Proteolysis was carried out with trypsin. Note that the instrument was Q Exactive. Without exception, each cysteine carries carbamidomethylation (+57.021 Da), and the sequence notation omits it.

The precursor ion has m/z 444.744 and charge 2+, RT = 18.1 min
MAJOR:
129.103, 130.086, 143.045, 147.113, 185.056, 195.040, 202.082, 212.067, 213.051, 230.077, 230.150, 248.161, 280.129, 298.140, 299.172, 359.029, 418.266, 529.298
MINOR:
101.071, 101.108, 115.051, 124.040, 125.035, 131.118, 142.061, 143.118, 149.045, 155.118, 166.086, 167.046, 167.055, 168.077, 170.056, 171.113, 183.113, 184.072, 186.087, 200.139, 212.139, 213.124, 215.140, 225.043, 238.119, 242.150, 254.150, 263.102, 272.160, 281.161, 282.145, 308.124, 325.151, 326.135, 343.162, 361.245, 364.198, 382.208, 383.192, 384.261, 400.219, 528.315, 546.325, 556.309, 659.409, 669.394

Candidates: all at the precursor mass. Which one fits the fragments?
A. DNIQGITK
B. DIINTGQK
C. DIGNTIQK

Candidate A.

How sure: secure
Fragment assignments: 101.071 (Imm-Q), 101.108 (Imm-K), 129.103 (y1-H2O), 130.086 (y1-NH3), 143.118 (int(GI-CO)), 147.113 (y1), 171.113 (int(GI)), 186.087 (int(QG)), 202.082 (a2), 212.067 (b2-H2O), 213.051 (b2-NH3), 215.140 (int(IT)), 230.077 (b2), 230.150 (y2-H2O), 242.150 (int(IQ)), 248.161 (y2), 254.150 (int(GIT-H2O)), 272.160 (int(GIT)), 299.172 (int(IQG)), 325.151 (b3-H2O), 326.135 (b3-NH3), 343.162 (b3), 361.245 (y3), 400.219 (int(QGIT)), 418.266 (y4), 528.315 (y5-H2O), 529.298 (y5-NH3), 546.325 (y5), 659.409 (y6)